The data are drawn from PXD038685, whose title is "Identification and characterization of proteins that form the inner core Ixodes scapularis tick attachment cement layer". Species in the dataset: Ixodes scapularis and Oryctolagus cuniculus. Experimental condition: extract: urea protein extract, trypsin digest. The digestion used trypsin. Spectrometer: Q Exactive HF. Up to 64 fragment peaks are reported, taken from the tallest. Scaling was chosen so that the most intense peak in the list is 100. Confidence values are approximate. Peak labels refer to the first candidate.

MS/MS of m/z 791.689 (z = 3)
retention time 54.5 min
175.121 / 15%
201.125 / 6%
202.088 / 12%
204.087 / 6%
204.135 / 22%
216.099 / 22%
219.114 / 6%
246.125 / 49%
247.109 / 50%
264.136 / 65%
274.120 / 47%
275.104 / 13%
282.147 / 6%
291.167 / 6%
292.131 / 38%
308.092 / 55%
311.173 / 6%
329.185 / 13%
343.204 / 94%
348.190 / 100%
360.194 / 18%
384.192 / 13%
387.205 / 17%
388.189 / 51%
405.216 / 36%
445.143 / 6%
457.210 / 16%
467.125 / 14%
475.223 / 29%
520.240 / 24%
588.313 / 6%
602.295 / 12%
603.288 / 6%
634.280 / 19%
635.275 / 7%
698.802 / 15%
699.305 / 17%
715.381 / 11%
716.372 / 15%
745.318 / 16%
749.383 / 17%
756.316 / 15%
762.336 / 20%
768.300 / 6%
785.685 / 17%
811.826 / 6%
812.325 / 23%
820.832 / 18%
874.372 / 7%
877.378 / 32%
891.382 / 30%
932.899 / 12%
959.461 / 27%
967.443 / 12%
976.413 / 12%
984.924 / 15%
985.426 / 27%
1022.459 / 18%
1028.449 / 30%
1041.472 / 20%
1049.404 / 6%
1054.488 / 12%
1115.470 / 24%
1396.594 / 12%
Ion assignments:
348.190	y4
264.136	a2
388.189	b3-NH3
274.120	b2-H2O
292.131	b2
405.216	b3
877.378	y17(2+)
891.382	y9
1028.449	y10
475.223	b4-NH3
959.461	b8-H2O
985.426	y19(2+) 13C
520.240	y6
1115.470	y11
812.325	y16-NH3(2+)
216.099	internal-SQ
204.135	y2
762.336	y8
1041.472	y20(2+)
634.280	y7
820.832	y16(2+)
387.205	b3-H2O
699.305	y14(2+) 13C
785.685	p-H2O(3+)
745.318	y8-NH3
756.316	y15(2+)
698.802	y14(2+)
984.924	y19(2+)
716.372	b6-NH3
275.104	b2-NH3
329.185	internal-LSQ
1396.594	y14
602.295	b5-H2O
932.899	y18-NH3(2+)
976.413	y19-NH3(2+)
715.381	b6-H2O
874.372	y9-NH3
201.125	internal-LS
603.288	b5-NH3
291.167	y3
811.826	y16-H2O(2+)
311.173	internal-LSQ-H2O
Sequence: QYLSQLEDGSHSHEQNGDGSGK (prob. 0.99)
Modifications: none
Matched intensity: 68%
Protein: Cuticular protein, putative (8026846, B7PA48)
Position in protein: 35-56
Organism: Ixodes scapularis
Precursor neutral mass: 2372.045 Da
Termini: one end was not made by the enzyme